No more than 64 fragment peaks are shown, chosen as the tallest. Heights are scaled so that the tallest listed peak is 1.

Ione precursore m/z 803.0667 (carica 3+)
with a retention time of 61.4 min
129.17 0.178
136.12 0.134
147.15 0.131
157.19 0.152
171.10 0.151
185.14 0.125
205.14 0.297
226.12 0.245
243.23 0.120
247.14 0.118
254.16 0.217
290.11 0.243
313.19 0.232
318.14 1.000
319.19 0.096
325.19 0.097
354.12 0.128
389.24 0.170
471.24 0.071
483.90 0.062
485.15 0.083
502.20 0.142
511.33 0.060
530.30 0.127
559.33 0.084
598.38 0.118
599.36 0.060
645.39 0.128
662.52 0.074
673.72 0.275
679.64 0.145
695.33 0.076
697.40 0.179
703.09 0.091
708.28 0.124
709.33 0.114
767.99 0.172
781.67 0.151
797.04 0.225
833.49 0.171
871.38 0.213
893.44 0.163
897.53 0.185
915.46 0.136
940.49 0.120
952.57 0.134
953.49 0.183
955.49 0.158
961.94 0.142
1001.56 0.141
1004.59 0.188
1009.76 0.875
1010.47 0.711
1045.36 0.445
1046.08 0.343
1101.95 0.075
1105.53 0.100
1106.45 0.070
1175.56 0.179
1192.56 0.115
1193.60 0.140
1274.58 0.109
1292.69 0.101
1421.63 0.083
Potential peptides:
1. M[Oxidation]GIAPQQMLFVGDSRN[Deamidated]DIQAAK (0.90)
Molecular formula: C102H167N29O34S2; Calculated mass: 2406.1672 Da; Precursor error: +4.6 ppm; Intensity explained: 41%; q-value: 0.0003; Neutral mass: 2406.178 Da
Fragment matches:
129.17 0.178 "y(1)-H2O"
136.12 0.134 "none"
147.15 0.131 "y(1)"
157.19 0.152 "none"
171.10 0.151 "none"
185.14 0.125 "none"
205.14 0.297 "b(2)"
226.12 0.245 "none"
243.23 0.120 "none"
247.14 0.118 "none"
254.16 0.217 "none"
290.11 0.243 "a(3)"
313.19 0.232 "none"
318.14 1.000 "b(3)"
319.19 0.096 "none"
325.19 0.097 "none"
354.12 0.128 "none"
389.24 0.170 "b(4)"
471.24 0.071 "none"
483.90 0.062 "none"
485.15 0.083 "none"
502.20 0.142 "none"
511.33 0.060 "none"
530.30 0.127 "y(5)"
559.33 0.084 "none"
598.38 0.118 "none"
599.36 0.060 "none"
645.39 0.128 "y(6)"
662.52 0.074 "none"
673.72 0.275 "none"
679.64 0.145 "none"
695.33 0.076 "none"
697.40 0.179 "none"
703.09 0.091 "none"
708.28 0.124 "none"
709.33 0.114 "none"
767.99 0.172 "y(14)++"
781.67 0.151 "none"
797.04 0.225 "none"
833.49 0.171 "y(15)++"
871.38 0.213 "none"
893.44 0.163 "none"
897.53 0.185 "y(16)++"
915.46 0.136 "none"
940.49 0.120 "none"
952.57 0.134 "none"
953.49 0.183 "none"
955.49 0.158 "none"
961.94 0.142 "y(17)++"
1001.56 0.141 "none"
1004.59 0.188 "none"
1009.76 0.875 "y(18)++"
1010.47 0.711 "none"
1045.36 0.445 "y(19)++"
1046.08 0.343 "none"
1101.95 0.075 "y(20)++"
1105.53 0.100 "a(10)"
1106.45 0.070 "none"
1175.56 0.179 "y(11)"
1192.56 0.115 "none"
1193.60 0.140 "none"
1274.58 0.109 "y(12)"
1292.69 0.101 "none"
1421.63 0.083 "y(13)"

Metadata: enzyme=trypsin. Instrument: Orbitrap Fusion, HCD. Fragments were measured at unit resolution, so match them within 0.5 m/z.